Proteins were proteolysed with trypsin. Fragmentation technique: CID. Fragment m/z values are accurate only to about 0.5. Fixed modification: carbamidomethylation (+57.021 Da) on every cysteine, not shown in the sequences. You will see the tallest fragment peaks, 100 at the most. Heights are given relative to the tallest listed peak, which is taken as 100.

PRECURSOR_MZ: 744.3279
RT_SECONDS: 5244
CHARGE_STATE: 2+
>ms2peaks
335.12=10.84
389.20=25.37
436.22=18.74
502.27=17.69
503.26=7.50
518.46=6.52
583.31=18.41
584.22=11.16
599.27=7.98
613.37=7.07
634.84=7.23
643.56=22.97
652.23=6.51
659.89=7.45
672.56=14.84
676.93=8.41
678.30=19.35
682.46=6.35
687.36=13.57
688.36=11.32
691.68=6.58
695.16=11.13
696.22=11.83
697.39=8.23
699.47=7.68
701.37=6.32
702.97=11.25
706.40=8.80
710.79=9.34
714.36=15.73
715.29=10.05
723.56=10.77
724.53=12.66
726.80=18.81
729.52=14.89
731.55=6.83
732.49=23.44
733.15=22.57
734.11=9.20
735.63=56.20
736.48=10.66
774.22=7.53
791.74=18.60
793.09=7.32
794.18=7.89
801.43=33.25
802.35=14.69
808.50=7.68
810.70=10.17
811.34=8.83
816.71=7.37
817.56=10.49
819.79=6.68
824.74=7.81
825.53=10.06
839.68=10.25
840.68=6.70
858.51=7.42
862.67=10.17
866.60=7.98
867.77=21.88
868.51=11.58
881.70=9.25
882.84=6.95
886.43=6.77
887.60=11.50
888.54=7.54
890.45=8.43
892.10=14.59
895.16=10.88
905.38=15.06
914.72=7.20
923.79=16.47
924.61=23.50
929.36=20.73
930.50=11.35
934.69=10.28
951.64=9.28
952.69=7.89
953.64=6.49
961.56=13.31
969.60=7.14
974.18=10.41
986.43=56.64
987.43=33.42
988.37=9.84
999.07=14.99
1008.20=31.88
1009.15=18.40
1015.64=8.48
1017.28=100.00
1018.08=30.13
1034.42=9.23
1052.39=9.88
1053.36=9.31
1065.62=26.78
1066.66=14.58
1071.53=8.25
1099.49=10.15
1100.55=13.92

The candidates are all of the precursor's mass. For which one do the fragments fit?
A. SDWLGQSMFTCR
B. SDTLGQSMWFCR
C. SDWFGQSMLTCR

A, namely SDWLGQSMFTCR.

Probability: 99%
Annotated peaks: y2 = 335.12; b3 = 389.20; y3 = 436.22; b4 = 502.27; b4 13C = 503.26; y4 = 583.31; b6 = 687.36; y5 = 714.36; p-H2O 2+ = 735.63; y6 = 801.43; y6 13C = 802.35; b8 = 905.38; y7 = 929.36; y7 13C = 930.50; y8 = 986.43; y8 13C = 987.43; b9 = 1052.39; y9 = 1099.49